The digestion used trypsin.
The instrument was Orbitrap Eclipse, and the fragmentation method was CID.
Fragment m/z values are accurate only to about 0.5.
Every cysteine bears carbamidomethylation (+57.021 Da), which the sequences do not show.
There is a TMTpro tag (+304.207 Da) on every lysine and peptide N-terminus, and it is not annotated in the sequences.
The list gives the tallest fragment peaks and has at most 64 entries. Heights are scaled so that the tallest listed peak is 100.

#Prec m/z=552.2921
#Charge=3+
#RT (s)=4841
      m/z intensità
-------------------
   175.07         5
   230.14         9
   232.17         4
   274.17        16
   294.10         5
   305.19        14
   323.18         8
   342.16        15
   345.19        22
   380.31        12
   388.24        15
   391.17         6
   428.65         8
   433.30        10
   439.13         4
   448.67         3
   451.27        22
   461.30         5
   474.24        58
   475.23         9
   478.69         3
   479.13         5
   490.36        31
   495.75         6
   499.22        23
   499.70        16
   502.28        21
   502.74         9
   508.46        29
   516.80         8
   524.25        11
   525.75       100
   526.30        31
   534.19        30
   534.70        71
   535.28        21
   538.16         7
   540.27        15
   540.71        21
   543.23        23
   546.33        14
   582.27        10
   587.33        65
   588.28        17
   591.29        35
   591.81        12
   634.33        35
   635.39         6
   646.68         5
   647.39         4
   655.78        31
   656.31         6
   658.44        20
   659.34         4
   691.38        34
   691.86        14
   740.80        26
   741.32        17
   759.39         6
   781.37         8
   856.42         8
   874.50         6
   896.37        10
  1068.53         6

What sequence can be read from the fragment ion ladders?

For precursor m/z 552.2921 and charge 3+: neutral mass 1653.854 Da.

y ladder, read from the C-terminal end, beginning with water plus a proton (19.018):
y1 175.07: +156.05 = R
y2 274.17: +99.10 = V
y3 345.19: +71.02 = A
y4 474.24: +129.05 = E
y5 587.33: +113.09 = L/I
y6 658.44: +71.11 = A
y7 759.39: +100.95 = T
y8 874.50: +115.11 = D
MH+ - last y ion: 780.36 = an unassigned stretch

In the b series, reading runs from the N-terminus and begins at a proton (1.007):
b? 634.33: +633.32 = an unassigned stretch
b? 781.37: +147.04 = F
b? 896.37: +115.00 = D
b? 1068.53: +172.16 = a gap that could be A + T, or D + G

So far the sequence reads (633.32 Da)FDTALEAVR, with masses in place of the unread parts. Each L may be isoleucine.

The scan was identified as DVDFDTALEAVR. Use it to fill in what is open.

- [TMTpro]-DVD: calculated 633.329, observed 633.32
Peptide mass: 1653.853 Da (calculated).

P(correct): 99%
Fragment assignments: {"b7-18^2": 525.75, "b7^2": 534.70, "y5": 587.33, "y4": 474.24, "b3": 634.33, "b8^2": 591.29, "b10^2": 691.38, "b6-18^2": 490.36, "b9^2": 655.78, "b11^2": 740.80, "b6^2": 499.22, "y3": 345.19, "y9-18^2 or b2-17": 502.28, "y6": 658.44, "y5 13C": 588.28, "y2": 274.17, "p-18^3": 546.33, "y7^2": 380.31, "b5": 896.37, "b8-18^2": 582.27, "y4 13C": 475.23, "y8-18": 856.42, "b4": 781.37, "y8": 874.50, "b4^2": 391.17, "y7": 759.39, "b3 13C": 635.39, "b7": 1068.53, "y1": 175.07, "y5^2": 294.10, "y6 13C": 659.34, "b5^2": 448.67}